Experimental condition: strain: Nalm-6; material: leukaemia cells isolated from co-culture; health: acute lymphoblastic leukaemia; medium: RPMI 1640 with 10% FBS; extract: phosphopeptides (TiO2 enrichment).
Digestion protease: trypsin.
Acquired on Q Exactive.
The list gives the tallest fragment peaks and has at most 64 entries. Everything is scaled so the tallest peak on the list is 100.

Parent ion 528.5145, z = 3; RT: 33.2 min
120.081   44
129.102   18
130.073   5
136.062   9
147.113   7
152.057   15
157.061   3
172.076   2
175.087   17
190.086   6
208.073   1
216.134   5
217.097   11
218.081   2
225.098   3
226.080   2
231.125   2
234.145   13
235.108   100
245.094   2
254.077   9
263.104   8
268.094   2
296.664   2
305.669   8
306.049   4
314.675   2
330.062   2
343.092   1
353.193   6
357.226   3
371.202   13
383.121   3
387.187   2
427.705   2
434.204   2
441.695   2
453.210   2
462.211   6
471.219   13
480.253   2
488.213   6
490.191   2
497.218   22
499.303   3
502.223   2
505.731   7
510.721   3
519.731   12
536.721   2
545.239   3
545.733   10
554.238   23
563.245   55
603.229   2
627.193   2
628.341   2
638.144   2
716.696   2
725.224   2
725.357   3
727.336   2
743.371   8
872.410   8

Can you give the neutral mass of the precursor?
1582.522 Da. Working: subtract the proton mass 1.00728 from the m/z, then multiply by 3.

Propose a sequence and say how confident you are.
DFDS[Phospho]S[Phospho]EDEKHSK
Match confidence: confident, 99%
Alternative assignments: n/a

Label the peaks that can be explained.
120.081: imm. F | 129.102: y1-H2O | 147.113: y1 | 216.134: y2-H2O | 225.098: internal HS | 234.145: y2 | 235.108: a2 | 245.094: b2-H2O | 263.104: b2 | 305.669: y5-H2O++ | 314.675: y5++ | 353.193: y3-H2O | 371.202: y3 | 427.705: y7-H2O++ | 471.219: y8-H3PO4++ | 499.303: y4 | 628.341: y5 | 725.357: y6-H2O | 743.371: y6 | 872.410: y7

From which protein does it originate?
Transcriptional regulator ATRX (ATRX, P46100), residues 846 to 857.

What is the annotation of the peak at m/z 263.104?
The peak at m/z 263.104 is the ion b2, which here means the first 2 residues (DF), charge 1+.

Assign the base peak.
It is a2 at m/z 235.108: the first 2 residues (DF), charge 1+, minus CO.